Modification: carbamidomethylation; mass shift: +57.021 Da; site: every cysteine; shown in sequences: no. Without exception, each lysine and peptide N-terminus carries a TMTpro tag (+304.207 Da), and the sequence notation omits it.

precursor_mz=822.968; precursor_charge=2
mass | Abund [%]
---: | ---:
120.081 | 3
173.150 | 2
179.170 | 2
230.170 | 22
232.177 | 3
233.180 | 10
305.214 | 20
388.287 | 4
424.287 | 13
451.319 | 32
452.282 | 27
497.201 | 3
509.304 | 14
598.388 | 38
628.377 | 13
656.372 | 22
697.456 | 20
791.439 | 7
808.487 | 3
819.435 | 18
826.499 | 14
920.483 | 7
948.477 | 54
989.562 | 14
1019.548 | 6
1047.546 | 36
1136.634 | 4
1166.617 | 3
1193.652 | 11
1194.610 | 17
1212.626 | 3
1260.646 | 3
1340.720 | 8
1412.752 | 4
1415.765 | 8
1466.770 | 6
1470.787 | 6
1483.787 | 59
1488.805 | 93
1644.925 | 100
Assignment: FGFYEVFK - very high, 99%
Molecular formula: C70[13C]14H119N11[15N]4O18; Cleavages seen: 7 of 7; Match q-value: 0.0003; Order not shown by the fragments: none
Fragment assignments: immonium F = 120.081 | cleaved tag = 305.214 | a1 = 424.287 | y1 = 451.319 | b1 = 452.282 | internal-GFYE = 497.201 | b2 = 509.304 | y2 = 598.388 | a3 = 628.377 | b3 = 656.372 | y3 = 697.456 | a4 = 791.439 | y4-H2O = 808.487 | b4 = 819.435 | y4 = 826.499 | a5 = 920.483 | b5 = 948.477 | y5 = 989.562 | a6 = 1019.548 | b6 = 1047.546 | y6 = 1136.634 | a7 = 1166.617 | y7 = 1193.652 | b7 = 1194.610 | p = 1644.925

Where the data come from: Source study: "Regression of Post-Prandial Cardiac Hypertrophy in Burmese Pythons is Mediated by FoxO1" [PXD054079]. The sample was prepared from Python bivittatus. Sample details: material: heart ventricle tissue; mixed: pooled feeding timepoints (TMT multiplex). Enzymatic digestion was performed using trypsin. The mass spectrometer was Q Exactive HF-X. The peak lists were processed by MaxQuant, which moves fragments of known charge to their 1+ m/z.